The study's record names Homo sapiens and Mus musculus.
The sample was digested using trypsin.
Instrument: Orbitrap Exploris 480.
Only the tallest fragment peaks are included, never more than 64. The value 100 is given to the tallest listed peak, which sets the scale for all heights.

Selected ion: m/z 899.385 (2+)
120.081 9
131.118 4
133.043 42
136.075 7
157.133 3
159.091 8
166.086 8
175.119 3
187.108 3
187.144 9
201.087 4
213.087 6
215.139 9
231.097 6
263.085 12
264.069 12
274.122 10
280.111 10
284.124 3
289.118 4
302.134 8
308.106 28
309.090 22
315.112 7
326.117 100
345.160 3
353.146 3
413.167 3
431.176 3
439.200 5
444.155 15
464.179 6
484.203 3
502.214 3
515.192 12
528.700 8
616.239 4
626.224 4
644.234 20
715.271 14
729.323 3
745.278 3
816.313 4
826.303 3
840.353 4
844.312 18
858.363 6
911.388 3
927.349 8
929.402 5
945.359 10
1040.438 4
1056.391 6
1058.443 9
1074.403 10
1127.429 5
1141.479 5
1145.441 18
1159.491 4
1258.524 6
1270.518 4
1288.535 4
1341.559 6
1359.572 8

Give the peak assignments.
120.081: imm F, 133.043: imm C(cam), 166.086: y1, 187.144: a2, 215.139: b2, 284.124: internal AET-H2O, 302.134: internal AET, 308.106: y2-H2O, 315.112: internal PGC(cam), 326.117: y2, 345.160: internal AIC(cam), 431.176: internal EAET, 439.200: y3, 444.155: internal PGC(cam)E, 515.192: internal PGC(cam)EA, 644.234: internal PGC(cam)EAE, 729.323: b7, 840.353: b8-H2O, 858.363: b8, 911.388: b9-H2O, 929.402: b9, 1040.438: b10-H2O, 1058.443: b10, 1141.479: b11-H2O, 1159.491: b11, 1270.518: b12-H2O, 1288.535: b12, 1341.559: b13-H2O, 1359.572: b13

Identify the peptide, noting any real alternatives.
#1 LTPGC(cam)EAEAETEAIC(cam)F (99%)